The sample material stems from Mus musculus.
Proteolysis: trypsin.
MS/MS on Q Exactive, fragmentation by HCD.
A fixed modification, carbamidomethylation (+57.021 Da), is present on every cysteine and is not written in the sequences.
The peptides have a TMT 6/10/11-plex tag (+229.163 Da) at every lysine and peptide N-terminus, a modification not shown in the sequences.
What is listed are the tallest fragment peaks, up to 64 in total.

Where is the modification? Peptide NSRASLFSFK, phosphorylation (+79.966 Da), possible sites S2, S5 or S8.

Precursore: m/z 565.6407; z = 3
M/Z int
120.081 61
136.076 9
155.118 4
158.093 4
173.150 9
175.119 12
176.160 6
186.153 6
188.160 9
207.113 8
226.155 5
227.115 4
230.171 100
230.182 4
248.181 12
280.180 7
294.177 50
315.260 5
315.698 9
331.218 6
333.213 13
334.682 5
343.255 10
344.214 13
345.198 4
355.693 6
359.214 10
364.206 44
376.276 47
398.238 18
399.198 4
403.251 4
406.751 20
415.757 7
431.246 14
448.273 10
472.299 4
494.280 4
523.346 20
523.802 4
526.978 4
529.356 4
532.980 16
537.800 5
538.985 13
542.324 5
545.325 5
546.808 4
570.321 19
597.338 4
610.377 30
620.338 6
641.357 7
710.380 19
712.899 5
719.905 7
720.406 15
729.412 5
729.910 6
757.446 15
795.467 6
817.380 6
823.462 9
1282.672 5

It sits on S5: NSRAS(ph)LFSFK. The site that agrees with b3++ at 294.177 and b2 at 431.246 is S5 and not S2. The assignment to S5 agrees with y3 at 610.377 and y4 at 757.446, while the assignment to S8 does not.

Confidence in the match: 99%
Identified fragments: 376.28 = y1 +K; 523.35 = y2 +F; 610.38 = y3 +S; 757.45 = y4 +F; 344.21 = b1 +N; 431.25 = b2 +S; 294.18 = b3++ +R; 570.32 = b3-NH3; 641.36 = b4-NH3; 364.21 = b5-H3PO4++; 494.28 = b7-H3PO4++; 537.80 = b8-H3PO4++; 403.25 = a2; 532.98 = prec-H3PO4+++; 120.08 = immonium F; 230.17 = cleaved tag